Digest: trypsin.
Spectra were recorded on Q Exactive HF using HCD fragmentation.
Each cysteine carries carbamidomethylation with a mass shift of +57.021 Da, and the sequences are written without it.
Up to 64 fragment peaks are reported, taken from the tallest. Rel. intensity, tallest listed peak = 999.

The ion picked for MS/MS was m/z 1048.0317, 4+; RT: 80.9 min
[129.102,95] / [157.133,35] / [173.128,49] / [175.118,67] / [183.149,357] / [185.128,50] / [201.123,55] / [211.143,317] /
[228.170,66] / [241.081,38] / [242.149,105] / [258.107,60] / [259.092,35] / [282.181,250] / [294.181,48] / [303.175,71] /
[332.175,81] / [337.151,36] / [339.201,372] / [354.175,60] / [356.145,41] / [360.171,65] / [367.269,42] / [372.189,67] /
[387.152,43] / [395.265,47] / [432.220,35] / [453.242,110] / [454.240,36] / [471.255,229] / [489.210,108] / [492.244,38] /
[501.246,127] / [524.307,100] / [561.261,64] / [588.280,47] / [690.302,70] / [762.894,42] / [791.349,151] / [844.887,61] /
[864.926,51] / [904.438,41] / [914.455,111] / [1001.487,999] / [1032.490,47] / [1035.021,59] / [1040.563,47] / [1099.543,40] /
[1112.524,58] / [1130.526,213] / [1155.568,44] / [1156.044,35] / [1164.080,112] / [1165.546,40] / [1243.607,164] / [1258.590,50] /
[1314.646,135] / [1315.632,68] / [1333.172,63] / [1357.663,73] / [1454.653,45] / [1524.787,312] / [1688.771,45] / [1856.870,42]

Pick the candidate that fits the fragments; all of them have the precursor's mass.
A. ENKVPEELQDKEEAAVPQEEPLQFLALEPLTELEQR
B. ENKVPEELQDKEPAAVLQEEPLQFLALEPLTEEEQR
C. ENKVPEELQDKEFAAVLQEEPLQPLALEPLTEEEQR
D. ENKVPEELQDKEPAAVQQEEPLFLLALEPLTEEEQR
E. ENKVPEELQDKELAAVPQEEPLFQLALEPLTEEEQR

C. Count of matched b and y ions: 5 for A, 14 for B, 22 for C, 14 for D and 14 for E.

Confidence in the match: 99%
Assignments:
m/z 175.118: y1
m/z 303.175: y2
m/z 432.220: y3
m/z 561.261: y4
m/z 690.302: y5
m/z 791.349: y6
m/z 904.438: y7
m/z 1001.487: y8
m/z 501.246: y8++
m/z 1130.526: y9
m/z 1243.607: y10
m/z 1314.646: y11
m/z 1524.787: y13
m/z 762.894: y13++
m/z 372.189: b3
m/z 471.255: b4
m/z 864.926: b15++
m/z 914.455: b16++
m/z 1035.021: b18++
m/z 1099.543: b19++
m/z 1164.080: b20++
m/z 1333.172: b23++
m/z 492.244: y8-H2O++
m/z 1112.524: y9-H2O
m/z 354.175: b3-H2O
m/z 453.242: b4-H2O
m/z 1165.546: b10-NH3
m/z 1155.568: b20-NH3++
m/z 157.133: internal-LA-CO
m/z 183.149: internal-PL-CO
m/z 185.128: internal-LA
m/z 211.143: internal-PL
m/z 228.170: internal-KV
m/z 241.081: internal-EE-H2O
m/z 242.149: internal-LQ
m/z 258.107: internal-QE
m/z 259.092: internal-EE
m/z 282.181: internal-PLA
m/z 339.201: internal-PLQ
m/z 356.145: internal-PEE
m/z 387.152: internal-QEE
m/z 395.265: internal-PLAL
m/z 524.307: internal-PLALE